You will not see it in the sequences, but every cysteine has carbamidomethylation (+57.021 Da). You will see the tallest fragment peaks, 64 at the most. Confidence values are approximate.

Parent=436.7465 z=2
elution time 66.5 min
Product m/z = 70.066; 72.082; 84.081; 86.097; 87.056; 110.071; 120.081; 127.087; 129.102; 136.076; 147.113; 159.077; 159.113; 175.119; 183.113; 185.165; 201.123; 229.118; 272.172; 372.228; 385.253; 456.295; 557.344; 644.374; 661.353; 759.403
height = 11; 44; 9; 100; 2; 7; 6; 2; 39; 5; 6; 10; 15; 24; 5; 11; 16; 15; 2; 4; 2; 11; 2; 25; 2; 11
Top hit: LDSTALPR (confidence 85%); alternatively LDSTLAPR (confidence 10%)
Modifications: none
Calculated mass: 871.4763 Da
Precursor mass error: +2.4 ppm
Bonds covered: 7 of 7
Observed mass: 871.478 Da
Stretches of unproven order: none
Fragment assignments under the best match:
70.066 → P immonium
86.097 → L/I immonium
175.119 → y(1)
201.123 → a(2)
229.118 → b(2)
272.172 → y(2)
385.253 → y(3)
456.295 → y(4)
557.344 → y(5)
644.374 → y(6)
759.403 → y(7)

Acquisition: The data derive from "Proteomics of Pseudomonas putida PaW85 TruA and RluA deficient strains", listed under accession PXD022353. Species: Pseudomonas putida KT2440. Sample details: strain: PaW85 (KT2440 isogenic); material: whole cells; genotype: wild type; medium: M9 glucose + casamino acids; time: mid-log phase. The proteins underwent trypsin digestion. The instrument was LTQ Orbitrap XL.